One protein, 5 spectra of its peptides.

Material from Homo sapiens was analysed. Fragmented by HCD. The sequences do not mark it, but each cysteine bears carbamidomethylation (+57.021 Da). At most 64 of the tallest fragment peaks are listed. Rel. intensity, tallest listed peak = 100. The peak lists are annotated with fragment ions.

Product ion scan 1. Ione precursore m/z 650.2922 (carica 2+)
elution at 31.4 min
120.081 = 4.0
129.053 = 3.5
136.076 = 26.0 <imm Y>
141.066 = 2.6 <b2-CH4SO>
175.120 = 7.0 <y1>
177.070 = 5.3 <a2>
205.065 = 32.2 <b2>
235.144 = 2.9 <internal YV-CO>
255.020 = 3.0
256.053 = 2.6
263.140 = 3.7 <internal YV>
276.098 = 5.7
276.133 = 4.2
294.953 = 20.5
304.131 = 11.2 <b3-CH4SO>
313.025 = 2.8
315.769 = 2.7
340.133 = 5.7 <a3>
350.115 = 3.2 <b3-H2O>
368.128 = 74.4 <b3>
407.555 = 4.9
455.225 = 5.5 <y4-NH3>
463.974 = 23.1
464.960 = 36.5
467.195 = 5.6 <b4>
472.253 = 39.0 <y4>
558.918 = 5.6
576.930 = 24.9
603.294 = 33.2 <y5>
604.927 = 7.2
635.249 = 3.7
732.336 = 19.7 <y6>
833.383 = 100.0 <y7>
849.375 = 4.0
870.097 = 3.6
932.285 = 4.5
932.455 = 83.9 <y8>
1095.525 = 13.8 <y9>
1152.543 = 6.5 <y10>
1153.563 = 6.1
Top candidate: M(ox)GYVTEMPAER
Certainty: 0.99
Other contenders: none in contention

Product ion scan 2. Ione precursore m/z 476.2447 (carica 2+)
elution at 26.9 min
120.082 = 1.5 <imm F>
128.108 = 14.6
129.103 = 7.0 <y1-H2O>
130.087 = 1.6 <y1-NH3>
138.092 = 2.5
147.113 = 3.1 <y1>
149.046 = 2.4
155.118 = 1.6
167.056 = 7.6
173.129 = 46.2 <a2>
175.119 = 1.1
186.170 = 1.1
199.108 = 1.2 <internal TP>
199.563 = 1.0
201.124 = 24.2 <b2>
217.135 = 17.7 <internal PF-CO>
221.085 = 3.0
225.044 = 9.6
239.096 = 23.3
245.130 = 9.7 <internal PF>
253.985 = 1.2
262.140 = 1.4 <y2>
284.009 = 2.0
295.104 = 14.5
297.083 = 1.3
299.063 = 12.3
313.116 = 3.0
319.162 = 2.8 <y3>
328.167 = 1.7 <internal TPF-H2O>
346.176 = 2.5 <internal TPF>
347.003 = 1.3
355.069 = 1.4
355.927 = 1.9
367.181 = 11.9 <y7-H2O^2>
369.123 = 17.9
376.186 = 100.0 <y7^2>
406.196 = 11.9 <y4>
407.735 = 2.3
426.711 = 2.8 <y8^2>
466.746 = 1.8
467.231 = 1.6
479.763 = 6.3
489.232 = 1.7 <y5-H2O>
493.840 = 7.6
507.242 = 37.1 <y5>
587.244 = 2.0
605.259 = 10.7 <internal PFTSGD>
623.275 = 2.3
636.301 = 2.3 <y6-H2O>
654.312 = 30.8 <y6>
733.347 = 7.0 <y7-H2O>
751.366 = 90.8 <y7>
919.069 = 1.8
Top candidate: VTPFTSGDK
Certainty: 0.99
Other contenders: none in contention

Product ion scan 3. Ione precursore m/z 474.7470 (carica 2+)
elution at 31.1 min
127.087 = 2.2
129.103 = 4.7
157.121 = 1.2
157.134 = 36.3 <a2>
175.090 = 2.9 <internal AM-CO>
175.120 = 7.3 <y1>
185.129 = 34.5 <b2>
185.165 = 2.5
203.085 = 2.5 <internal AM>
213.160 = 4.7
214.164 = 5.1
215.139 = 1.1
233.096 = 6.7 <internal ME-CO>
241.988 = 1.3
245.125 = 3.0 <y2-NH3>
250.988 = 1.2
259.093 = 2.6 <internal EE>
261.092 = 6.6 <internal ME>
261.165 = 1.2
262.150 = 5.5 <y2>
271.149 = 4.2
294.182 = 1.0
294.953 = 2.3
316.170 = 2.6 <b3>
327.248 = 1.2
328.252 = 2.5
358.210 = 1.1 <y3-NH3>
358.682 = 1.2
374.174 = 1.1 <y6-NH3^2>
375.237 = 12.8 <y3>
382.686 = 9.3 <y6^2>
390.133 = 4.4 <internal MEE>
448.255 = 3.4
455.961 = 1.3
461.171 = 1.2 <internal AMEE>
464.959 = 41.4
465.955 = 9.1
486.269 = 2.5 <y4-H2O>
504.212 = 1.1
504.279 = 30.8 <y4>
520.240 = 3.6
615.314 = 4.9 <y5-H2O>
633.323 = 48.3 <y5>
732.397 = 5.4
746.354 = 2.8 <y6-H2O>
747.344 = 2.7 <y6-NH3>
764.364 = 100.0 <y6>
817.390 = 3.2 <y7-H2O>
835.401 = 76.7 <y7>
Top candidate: IAMEEISR
Certainty: 0.99
Other contenders: none in contention

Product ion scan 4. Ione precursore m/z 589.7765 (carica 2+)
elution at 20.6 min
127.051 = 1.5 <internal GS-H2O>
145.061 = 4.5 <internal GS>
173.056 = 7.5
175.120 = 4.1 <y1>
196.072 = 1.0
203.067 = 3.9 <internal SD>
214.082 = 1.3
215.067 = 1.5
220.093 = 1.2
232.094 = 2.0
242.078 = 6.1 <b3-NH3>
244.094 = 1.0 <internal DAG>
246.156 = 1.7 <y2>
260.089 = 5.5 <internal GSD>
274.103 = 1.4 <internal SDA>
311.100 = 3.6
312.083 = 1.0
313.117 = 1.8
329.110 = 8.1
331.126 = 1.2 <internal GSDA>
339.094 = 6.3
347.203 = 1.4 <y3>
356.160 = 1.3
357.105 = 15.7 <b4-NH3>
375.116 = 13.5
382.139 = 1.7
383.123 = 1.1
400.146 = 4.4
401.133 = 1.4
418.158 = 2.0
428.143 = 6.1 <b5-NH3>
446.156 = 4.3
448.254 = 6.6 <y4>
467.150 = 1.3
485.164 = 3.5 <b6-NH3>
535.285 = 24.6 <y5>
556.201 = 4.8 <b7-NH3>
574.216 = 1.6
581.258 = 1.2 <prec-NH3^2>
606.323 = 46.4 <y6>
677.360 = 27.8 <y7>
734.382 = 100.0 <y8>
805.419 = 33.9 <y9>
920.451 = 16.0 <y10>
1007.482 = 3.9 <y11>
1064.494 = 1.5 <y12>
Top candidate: NGSDAGAASTTAR
Certainty: 0.99
Other contenders: none in contention

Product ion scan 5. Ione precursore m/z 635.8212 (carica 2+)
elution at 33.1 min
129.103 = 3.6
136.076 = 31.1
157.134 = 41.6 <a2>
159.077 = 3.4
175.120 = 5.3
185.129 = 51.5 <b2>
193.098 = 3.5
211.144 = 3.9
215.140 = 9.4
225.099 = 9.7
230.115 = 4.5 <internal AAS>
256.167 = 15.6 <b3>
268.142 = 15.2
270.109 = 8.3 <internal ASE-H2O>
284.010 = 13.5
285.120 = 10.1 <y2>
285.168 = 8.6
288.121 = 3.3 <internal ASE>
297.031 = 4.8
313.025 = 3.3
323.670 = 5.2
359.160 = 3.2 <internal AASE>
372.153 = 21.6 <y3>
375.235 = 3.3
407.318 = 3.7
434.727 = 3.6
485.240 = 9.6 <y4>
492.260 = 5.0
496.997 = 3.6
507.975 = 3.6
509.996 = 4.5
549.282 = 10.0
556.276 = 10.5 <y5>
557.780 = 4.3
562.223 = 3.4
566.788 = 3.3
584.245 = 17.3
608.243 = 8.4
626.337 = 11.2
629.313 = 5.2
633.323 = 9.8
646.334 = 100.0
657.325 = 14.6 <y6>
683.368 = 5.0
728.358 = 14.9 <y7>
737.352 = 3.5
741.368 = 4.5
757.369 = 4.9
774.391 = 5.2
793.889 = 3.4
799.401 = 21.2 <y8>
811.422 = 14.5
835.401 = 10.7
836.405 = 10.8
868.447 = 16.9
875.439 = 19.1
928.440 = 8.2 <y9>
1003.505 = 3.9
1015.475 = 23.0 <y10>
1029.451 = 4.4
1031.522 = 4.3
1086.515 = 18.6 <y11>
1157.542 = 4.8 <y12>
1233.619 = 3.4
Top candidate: LAASEAATAISHQ(deam)
Certainty: 0.99
Other contenders: none in contention

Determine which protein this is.
Short-chain specific acyl-CoA dehydrogenase, mitochondrial (ACADS, P16219).

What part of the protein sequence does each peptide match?
IAMEEISR (100-107), VTPFTSGDK (140-148), NGSDAGAASTTAR (159-171), LAASEAATAISHQ (350-362), MGYVTEMPAER (370-380).

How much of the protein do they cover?
13% (54 of 412 residues).